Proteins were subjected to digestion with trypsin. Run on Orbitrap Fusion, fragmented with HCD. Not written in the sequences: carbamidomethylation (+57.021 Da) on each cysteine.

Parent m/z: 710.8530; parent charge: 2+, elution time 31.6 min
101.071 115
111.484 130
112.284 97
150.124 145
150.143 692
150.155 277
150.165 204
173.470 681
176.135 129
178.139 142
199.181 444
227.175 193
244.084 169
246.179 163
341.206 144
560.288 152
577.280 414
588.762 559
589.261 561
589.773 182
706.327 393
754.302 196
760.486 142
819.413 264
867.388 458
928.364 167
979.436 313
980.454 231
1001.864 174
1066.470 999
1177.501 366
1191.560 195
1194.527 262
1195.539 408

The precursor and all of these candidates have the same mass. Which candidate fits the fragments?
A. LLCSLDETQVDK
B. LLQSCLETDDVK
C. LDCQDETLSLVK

B
Matched b and y fragment ions: 2 for A, 8 for B and 1 for C.

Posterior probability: 0.99
Assigned peaks: 246.18 y2 +VK, 577.28 y5 +TDD, 706.33 y6 +E, 819.41 y7 +L, 979.44 y8 +C, 1066.47 y9 +S, 1194.53 y10 +Q, 227.18 b2 +LL, 1177.50 y10-NH3, 588.76 y10-H2O^2+, 199.18 a2, 101.07 immonium Q, 589.26 y10-H2O^2+ M+1